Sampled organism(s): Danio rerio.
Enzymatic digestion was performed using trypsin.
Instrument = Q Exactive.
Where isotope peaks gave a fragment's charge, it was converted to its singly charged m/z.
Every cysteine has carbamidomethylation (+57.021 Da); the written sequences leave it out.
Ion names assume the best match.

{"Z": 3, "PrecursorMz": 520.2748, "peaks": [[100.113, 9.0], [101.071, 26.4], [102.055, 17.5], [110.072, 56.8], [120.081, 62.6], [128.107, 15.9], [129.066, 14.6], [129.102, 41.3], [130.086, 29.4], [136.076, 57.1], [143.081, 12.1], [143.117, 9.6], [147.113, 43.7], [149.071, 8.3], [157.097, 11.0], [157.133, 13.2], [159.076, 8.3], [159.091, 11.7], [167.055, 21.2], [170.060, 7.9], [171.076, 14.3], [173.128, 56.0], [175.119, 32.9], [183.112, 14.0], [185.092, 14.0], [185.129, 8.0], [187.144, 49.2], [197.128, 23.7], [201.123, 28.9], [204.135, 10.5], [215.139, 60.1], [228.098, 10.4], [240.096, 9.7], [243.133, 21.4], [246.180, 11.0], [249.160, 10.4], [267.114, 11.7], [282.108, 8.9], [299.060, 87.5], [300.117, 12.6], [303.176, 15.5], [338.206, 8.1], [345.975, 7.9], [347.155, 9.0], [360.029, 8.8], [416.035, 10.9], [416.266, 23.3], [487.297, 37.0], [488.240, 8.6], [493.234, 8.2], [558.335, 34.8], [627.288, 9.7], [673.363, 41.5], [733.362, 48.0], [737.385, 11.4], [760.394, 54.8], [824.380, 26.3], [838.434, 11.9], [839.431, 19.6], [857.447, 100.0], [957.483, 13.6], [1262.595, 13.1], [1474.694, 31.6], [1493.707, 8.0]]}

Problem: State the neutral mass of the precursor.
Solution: By the relation M = (m/z − 1.00728) × 3, M is 1557.803 Da.

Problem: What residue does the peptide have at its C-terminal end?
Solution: R, arginine.

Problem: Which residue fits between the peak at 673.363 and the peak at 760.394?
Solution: With a residue mass of 87.032, serine (S) matches the gap of 87.031.

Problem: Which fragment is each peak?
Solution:
m/z 175.12: y1 +R
m/z 303.18: y2 +Q
m/z 416.27: y3 +I
m/z 487.30: y4 +A
m/z 558.34: y5 +A
m/z 673.36: y6 +D
m/z 760.39: y7 +S
m/z 857.45: y8 +P
m/z 243.13: b2 +EI
m/z 839.43: y8-H2O
m/z 338.21: b3-H2O
m/z 102.06: a1
m/z 215.14: a2
m/z 282.11: internal-PSD-H2O
m/z 300.12: internal-PSD
m/z 347.16: internal-TSGT
m/z 101.07: imm(Q)

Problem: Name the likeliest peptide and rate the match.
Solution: EIITSGTPSDAAIQR
Certainty: 0.99

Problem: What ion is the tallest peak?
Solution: Ion y8 is the peak at m/z 857.447: the last 8 residues (PSDAAIQR), charge 1+.

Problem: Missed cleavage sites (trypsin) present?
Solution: None were missed.

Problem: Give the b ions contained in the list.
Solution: b2.

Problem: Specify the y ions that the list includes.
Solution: y1, y2, y3, y4, y5, y6, y7 and y8.